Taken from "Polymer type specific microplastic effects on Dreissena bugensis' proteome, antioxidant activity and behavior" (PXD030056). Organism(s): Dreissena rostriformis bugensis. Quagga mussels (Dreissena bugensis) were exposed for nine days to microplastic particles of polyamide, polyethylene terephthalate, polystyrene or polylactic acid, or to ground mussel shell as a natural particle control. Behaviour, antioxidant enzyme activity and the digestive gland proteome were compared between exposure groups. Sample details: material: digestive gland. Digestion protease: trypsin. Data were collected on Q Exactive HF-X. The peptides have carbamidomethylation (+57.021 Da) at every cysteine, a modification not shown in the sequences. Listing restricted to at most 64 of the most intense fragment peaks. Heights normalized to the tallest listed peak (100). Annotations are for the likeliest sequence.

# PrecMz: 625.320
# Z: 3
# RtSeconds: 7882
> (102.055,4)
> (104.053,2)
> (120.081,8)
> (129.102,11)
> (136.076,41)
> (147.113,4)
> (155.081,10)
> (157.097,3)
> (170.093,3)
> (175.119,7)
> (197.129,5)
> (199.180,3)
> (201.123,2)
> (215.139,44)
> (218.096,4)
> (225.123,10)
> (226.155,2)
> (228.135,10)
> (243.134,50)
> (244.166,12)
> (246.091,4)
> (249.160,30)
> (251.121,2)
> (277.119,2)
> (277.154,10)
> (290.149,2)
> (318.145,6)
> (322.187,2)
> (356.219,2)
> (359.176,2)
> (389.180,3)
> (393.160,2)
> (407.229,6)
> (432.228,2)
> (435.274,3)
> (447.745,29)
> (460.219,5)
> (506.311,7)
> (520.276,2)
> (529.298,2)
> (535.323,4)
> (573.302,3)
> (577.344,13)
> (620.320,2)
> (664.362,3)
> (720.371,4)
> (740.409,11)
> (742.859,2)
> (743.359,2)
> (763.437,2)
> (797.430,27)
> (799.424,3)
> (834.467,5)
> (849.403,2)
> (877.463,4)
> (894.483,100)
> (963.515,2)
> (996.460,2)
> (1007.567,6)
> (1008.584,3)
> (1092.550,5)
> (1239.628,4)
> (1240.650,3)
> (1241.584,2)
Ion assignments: 147.11 y1 +K; 244.17 y2 +P; 407.23 y3 +Y; 535.32 y4 +K; 664.36 y5 +E; 763.44 y6 +V; 834.47 y7 +A; 963.52 y8 +E; 1092.55 y9 +E; 1239.63 y10 +F; 620.32 y10^2; 742.86 y12^2 +NM; 277.15 b2 +YL; 129.10 y1-H2O; 226.16 y2-H2O; 249.16 a2; 359.18 int. INM; 393.16 int. NMF; 520.28 int. VEKY; 102.06 imm E; 104.05 imm M; 120.08 imm F; 136.08 imm Y; 743.36 y12^2 iso1
Ranked matches:
#1 YLINMFEEAVEKYPK: high, 99%
Elemental formula: C88H132N18O25S; Monoisotopic mass: 1872.9332 Da; Matched intensity: 29%; Bond coverage: 12 of 14; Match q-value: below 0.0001; Stretches of unproven order: Y1-L2, N4-M5